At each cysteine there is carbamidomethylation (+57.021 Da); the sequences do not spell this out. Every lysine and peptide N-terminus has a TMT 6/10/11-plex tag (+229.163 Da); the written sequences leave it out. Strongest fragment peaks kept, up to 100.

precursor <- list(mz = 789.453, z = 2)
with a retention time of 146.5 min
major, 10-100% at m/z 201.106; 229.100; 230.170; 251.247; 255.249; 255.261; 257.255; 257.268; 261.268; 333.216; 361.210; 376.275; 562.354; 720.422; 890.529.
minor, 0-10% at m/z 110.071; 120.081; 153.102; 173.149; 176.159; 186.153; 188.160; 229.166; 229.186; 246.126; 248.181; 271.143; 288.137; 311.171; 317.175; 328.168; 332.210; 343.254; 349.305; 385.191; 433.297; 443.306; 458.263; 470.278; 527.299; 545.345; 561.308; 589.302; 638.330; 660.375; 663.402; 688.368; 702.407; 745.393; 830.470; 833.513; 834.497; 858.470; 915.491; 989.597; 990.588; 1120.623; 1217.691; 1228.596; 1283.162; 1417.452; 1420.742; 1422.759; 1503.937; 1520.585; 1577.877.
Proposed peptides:
  MPMVGLGTWK (99%)
Explained intensity: 44%; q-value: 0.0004; From protein: alcohol dehydrogenase (NADP(+)) (A0A3Q2FT72); Protein positions: 13-22; Organism: Cyprinodon variegatus; Neutral mass: 1576.891 Da; Order not shown by the fragments: none
Identified fragments:
230.170  tag ion
333.216  a1
361.210  b1
376.275  y1
720.422  y4
890.529  y6
562.354  y2
589.302  b3
745.393  b5
1217.691  y9
458.263  b2
989.597  y7
660.375  a4
561.308  a3
663.402  y3
385.191  int(PMVG)
328.168  int(PMV)
688.368  b4
833.513  y5
288.137  int(MVG)
915.491  b7
858.470  b6
702.407  y4-H2O

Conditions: Material from Cyprinodon variegatus was analysed. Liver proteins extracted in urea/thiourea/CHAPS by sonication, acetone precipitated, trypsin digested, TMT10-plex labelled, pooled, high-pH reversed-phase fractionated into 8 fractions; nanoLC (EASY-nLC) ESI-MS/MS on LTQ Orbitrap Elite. Recorded for this sample: run type: fraction series; material: liver; sex: male; TMT mix: 5 ethinyl estradiol 100 ng/L pools and 5 solvent control (DMSO) pools; time: 7 days exposure. The sample was digested using trypsin. The peptides were measured on LTQ Orbitrap Elite.